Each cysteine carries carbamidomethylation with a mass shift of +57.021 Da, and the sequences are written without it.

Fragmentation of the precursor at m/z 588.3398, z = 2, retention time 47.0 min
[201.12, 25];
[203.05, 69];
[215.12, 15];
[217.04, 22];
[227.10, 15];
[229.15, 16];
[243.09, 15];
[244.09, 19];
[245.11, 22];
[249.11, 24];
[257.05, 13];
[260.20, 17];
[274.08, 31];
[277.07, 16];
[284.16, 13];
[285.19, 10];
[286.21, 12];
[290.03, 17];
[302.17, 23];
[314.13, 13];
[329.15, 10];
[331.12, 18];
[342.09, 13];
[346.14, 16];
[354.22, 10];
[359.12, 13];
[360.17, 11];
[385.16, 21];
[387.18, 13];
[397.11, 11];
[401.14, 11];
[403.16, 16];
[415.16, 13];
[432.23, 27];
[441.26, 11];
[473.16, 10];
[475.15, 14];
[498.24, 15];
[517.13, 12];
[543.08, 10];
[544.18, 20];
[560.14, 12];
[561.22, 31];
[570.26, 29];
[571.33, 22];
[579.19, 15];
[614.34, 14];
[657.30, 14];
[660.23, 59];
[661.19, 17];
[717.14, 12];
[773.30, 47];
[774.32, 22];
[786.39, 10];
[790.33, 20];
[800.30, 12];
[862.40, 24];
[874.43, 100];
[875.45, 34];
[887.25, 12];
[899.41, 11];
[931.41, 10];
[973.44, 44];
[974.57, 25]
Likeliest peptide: AMVTLVETALK
Confidence in the match: firm, 99%
Could also be: none found
Modified residues: none
Elemental formula: C52H94N12O16S
Calculated monoisotopic mass: 1174.6631 Da
Error: +1.6 ppm
From protein: Polyketide synthase PksR (pksR, O31784)
Location: 90-100
Order not fixed by the main ion series: A1-M2, L10-K11
What each peak is: 874.43: y(8), 203.05: b(2), 660.23: y(6), 773.30: y(7), 973.44: y(9), 875.45: y(8) isotope, 561.22: y(5), 274.08: a(3), 432.23: y(4), 974.57: y(9) isotope, 302.17: b(3), 774.32: y(7) isotope, 385.16: b(4)-18, 331.12: y(3), 661.19: y(6) isotope, 260.20: y(2), 403.16: b(4), 579.19: prec-18(2+), 243.09: y(2)-17, 498.24: b(5)-18, 314.13: y(3)-17, 284.16: b(3)-18, 387.18: y(7)(2+), 415.16: y(4)-17

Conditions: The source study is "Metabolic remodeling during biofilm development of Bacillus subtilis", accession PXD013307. Sampled organism(s): Bacillus subtilis subsp. subtilis NCIB 3610 = ATCC 6051 = DSM 10. Protein cleavage by trypsin. The fragmentation method was HCD. Fragments were measured at unit resolution, so match them within 0.5 m/z.